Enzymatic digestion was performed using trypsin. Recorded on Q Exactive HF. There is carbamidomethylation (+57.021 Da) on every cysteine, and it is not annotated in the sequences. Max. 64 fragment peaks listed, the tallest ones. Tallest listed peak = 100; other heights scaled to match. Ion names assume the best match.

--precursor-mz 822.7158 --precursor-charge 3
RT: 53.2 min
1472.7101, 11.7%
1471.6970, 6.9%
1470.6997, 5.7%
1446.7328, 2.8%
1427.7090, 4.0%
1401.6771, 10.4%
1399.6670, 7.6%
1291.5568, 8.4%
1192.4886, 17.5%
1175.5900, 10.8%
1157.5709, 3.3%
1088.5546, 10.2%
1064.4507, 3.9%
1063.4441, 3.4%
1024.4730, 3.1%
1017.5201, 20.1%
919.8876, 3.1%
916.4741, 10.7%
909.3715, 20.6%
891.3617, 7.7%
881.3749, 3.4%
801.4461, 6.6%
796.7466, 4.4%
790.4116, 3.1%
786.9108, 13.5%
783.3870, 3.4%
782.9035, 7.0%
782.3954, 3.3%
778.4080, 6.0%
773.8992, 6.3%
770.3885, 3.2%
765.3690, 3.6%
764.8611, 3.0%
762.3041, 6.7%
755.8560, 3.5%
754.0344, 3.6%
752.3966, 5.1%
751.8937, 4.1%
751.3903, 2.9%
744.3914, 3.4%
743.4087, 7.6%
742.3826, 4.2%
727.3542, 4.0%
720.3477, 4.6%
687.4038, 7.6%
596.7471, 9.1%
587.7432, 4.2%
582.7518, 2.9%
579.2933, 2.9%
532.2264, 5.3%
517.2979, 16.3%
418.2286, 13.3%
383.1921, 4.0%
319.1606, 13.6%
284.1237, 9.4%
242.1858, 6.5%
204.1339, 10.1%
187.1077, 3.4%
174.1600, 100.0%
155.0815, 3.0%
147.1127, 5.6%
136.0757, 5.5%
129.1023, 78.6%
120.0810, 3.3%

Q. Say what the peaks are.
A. 147.11 y1, 204.13 y2, 319.16 y3, 418.23 y4, 517.30 y5, 687.40 y7, 801.45 y8, 916.47 y9, 1017.52 y10, 1088.55 y11, 1175.59 y12, 762.30 b7, 909.37 b8, 1063.44 b10, 532.23 b10(2+), 1192.49 b11, 596.75 b11(2+), 1291.56 b12, 129.10 y1-H2O, 187.11 y2-NH3, 1157.57 y12-H2O, 579.29 y12-H2O(2+), 770.39 y16-H2O(2+), 891.36 b8-H2O, 587.74 b11-H2O(2+), 881.37 b17-H2O(2+), 284.12 internal PGE, 383.19 internal PGEV, 120.08 immonium F, 136.08 immonium Y, 1064.45 b10 isotope

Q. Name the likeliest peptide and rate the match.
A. YDSTHGTFPGEVSATDNGIVVDGK
ID confidence: 99%
Alternative assignments: none in contention

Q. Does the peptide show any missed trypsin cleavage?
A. No, none.

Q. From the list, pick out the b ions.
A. b7, b8, b10, b11 and b12.

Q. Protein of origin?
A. Glyceraldehyde-3-phosphate dehydrogenase (gap, A0A0E3CRJ7, Lacticaseibacillus rhamnosus), residues 51 to 74; number of other genes with the same peptide: 1.